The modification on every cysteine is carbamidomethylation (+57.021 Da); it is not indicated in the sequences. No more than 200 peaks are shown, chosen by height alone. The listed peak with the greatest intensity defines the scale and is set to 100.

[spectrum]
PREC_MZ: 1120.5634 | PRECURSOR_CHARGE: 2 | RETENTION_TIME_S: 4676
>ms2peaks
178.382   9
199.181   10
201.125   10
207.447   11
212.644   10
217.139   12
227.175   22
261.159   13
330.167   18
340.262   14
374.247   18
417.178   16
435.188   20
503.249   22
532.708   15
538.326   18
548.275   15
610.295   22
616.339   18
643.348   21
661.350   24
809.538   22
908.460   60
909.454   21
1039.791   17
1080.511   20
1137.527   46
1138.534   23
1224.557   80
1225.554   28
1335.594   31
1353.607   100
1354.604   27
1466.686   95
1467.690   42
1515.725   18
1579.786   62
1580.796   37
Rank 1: FATDLLLIESGGDNLAANYSR
Probability: 0.99
Mods: none
Chemical formula: C98H154N26O34
Monoisotopic mass: 2239.1121 Da
Bond coverage: 10 of 20
Fragment ions:
199.181	int(LL-28)
227.175	int(LL)
330.167	int(TDL)
340.262	int(LLL)
417.178	b4-18
435.188	b4
548.275	b5
610.295	y5
643.348	b6-18
661.350	b6
908.460	y8
1080.511	y10
1137.527	y11
1138.534	y11 isotope
1224.557	y12
1225.554	y12 isotope
1335.594	y13-18
1353.607	y13
1354.604	y13 isotope
1466.686	y14
1467.690	y14 isotope
1579.786	y15
1580.796	y15 isotope

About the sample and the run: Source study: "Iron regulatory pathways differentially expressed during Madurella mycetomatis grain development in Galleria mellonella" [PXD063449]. Species of origin: Madurella mycetomatis. The sample was digested using trypsin. The peptide ions were fragmented by HCD; the mass spectrometer was Q Exactive.